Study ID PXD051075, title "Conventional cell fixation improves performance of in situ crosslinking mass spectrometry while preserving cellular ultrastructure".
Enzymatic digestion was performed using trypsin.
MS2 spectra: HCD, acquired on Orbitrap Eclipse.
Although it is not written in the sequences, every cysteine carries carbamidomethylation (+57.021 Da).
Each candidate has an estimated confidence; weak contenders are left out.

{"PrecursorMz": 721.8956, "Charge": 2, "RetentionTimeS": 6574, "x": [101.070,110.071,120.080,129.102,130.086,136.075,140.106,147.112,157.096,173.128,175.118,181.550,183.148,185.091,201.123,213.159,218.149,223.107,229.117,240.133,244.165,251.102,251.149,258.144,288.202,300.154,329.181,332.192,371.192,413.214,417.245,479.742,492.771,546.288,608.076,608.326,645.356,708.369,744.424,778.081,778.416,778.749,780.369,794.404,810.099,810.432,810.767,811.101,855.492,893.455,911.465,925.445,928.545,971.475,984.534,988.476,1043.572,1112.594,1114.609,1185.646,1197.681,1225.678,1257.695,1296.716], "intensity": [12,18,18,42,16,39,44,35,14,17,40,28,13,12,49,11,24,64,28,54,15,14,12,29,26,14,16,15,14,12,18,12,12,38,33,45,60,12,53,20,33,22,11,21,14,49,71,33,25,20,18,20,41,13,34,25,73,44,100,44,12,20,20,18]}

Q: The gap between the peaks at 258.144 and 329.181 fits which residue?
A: The peaks are 71.037 apart, matching alanine (A) with residue mass 71.037.

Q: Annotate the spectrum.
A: {"y1": 175.118, "b3-H2O": 240.133, "b3": 258.144, "y2": 288.202, "b4": 329.181, "int(ADK(+56.03))": 371.192, "y3": 417.245, "y4": 546.288, "y5": 645.356, "y6": 744.424, "y7": 928.545, "y8": 1043.572, "y9": 1114.609, "y10": 1185.646}

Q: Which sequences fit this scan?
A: GSLAADK(+56.03)VVEEIR
Assignment confidence: fairly confident, 90%